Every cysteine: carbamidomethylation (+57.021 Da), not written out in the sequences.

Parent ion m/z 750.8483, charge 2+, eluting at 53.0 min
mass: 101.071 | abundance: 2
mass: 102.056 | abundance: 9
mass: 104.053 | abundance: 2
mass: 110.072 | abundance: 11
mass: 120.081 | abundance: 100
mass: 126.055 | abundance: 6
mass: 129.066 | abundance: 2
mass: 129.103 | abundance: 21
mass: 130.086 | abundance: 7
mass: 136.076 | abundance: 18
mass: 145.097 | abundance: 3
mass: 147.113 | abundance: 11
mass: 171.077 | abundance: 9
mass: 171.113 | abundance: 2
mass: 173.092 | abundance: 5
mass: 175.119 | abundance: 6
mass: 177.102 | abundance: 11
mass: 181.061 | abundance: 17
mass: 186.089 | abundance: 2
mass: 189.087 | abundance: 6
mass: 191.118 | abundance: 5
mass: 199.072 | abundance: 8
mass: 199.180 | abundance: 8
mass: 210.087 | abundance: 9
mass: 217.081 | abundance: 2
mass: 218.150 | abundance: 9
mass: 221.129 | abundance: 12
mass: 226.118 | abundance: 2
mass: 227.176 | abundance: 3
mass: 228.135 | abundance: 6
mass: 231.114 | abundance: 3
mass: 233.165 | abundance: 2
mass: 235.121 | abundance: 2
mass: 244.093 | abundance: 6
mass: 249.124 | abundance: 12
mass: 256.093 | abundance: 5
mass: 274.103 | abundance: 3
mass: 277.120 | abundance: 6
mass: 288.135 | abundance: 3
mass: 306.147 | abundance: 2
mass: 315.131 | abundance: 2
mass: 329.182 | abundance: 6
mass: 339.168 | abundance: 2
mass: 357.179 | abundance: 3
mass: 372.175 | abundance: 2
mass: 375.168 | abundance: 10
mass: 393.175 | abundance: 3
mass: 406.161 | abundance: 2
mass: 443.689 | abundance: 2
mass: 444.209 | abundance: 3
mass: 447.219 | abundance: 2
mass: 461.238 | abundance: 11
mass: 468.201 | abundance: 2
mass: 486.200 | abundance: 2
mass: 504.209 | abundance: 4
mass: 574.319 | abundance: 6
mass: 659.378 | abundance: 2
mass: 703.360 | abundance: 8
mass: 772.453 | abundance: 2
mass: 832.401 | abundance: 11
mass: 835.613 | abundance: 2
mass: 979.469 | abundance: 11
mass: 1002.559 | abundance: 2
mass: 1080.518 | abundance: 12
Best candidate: ESGFTFEELNEAK [almost certain]
Chemical formula: C66H97N15O25; Calculated mass: 1499.6780 Da; Mass error: +2.7 ppm; Intensity explained: 66%; Bonds covered: 10 of 12; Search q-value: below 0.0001; Protein: Glutamate dehydrogenase (HMPREF9195_02299, A0AA87NKC4); Neutral mass: 1499.682 Da
Ion assignments: imm F = 120.081; y_1-H2O = 129.103; internal FT = 249.124; y_9 = 1080.518; internal FT-CO = 221.129; y_8 = 979.469; y_1 = 147.113; y_7 = 832.401; y_4 = 461.238; a_1 = 102.056; y_2 = 218.150; b_2-H2O = 199.072; y_6 = 703.360; y_1-NH3 = 130.086; y_5 = 574.319; internal NE = 244.093; internal FE = 277.120; y_3-H2O = 329.182; a_2 = 189.087; internal LN = 228.135; b_3-H2O = 256.093; b_5-H2O = 504.209; y_4-NH3 = 444.209; b_3 = 274.103; internal SGFT = 393.175; internal FT-H2O = 231.114; internal ELN = 357.179; internal ELN-H2O = 339.168; internal FEE = 406.161; b_2 = 217.081; internal EEL = 372.175; internal NEA = 315.131

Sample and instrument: The sample: material: cell pellet. Digestion protease: trypsin. Acquired on Q Exactive.